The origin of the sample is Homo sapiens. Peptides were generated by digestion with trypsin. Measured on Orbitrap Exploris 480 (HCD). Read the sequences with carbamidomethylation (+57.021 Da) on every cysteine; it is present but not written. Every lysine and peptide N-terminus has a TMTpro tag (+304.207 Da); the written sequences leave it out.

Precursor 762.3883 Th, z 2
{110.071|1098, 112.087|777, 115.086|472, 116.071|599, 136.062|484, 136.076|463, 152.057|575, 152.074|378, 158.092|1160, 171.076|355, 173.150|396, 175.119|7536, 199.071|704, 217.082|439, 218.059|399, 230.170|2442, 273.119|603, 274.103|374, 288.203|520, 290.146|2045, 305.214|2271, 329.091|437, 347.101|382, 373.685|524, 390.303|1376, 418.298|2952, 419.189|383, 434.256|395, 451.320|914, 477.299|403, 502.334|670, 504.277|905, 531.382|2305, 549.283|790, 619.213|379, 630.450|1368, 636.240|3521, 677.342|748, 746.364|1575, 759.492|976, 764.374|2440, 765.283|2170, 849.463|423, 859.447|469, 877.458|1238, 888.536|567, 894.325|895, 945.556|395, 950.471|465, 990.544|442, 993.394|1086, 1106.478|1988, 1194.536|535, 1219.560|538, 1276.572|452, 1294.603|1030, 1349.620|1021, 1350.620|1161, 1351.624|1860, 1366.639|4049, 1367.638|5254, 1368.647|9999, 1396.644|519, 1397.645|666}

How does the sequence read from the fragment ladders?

For precursor m/z 762.3883 and charge 2+: neutral mass 1522.762 Da.

With water plus a proton (19.018) as the starting point, the y ladder from the C-terminus reads:
y1 175.119: +156.101 = R
y2 290.146: +115.027 = D
y3 419.189: +129.043 = E
y5 636.240: +217.051 = a gap consistent with C(+57.02) + G
y6 765.283: +129.043 = E
y7 894.325: +129.042 = E
y8 993.394: +99.069 = V
y9 1106.478: +113.084 = L/I
Between the last y ion and the whole peptide (MH+): 417.29 = L/I with the terminal +304.21

b fragments, read from the N-terminus, starting with one proton (1.007):
b1 418.298: +417.291 = L/I with the terminal +304.21
b2 531.382: +113.084 = L/I
b3 630.450: +99.068 = V
b4 759.492: +129.042 = E
b5 888.536: +129.044 = E
b6 945.556: +57.020 = G

Between the cleavages of b 945.556 and y 419.189, by the precursor mass: 160.03 = C(+57.02)

The matching sequence is LLVEEGCEDR, which has a calculated mass of 1522.762 Da. The steps do not tell L from I, so the letters chosen there are not shown by the ladders.

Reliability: confident
Fragment assignments:
ion	m/z
imm(R-NH3)	112.087
y1-NH3	158.092
y1	175.119
y2-NH3	273.119
y2	290.146
cleaved tag	305.214
int(EGC-H2O)	329.091
int(EGC)	347.101
a1	390.303
b1	418.298
y3	419.189
b2	531.382
y5-NH3	619.213
b3	630.450
y5	636.240
b4	759.492
y6	765.283
b5	888.536
y7	894.325
b6	945.556
y8	993.394
y9	1106.478